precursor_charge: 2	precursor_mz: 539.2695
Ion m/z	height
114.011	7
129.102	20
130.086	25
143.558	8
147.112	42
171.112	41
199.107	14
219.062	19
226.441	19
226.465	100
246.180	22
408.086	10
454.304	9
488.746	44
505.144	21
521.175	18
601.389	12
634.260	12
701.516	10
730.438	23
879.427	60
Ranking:
1. TPC[Methylthio]EEILVK, probability 99%
Modified residues: methylthio (MMTS) blocking on C3
Theoretical neutral mass: 1076.5246 Da
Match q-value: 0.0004
Species: Homo sapiens
Observed mass: 1076.524 Da
Residues whose order the peaks leave open: E5-L7
Assignments:
y1-H2O+	129.102
y1-NH3+	130.086
y1+	147.112
a2+	171.112
b2+	199.107
y2+	246.180
C[Methylthio]EE internal	408.086
y8++	488.746
C[Methylthio]EEI internal	521.175
y5+	601.389
y6+	730.438
y7+	879.427

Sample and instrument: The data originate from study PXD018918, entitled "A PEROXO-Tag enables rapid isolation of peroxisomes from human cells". Taxon: Homo sapiens. The sample was digested using trypsin. Source instrument: Q Exactive HF-X.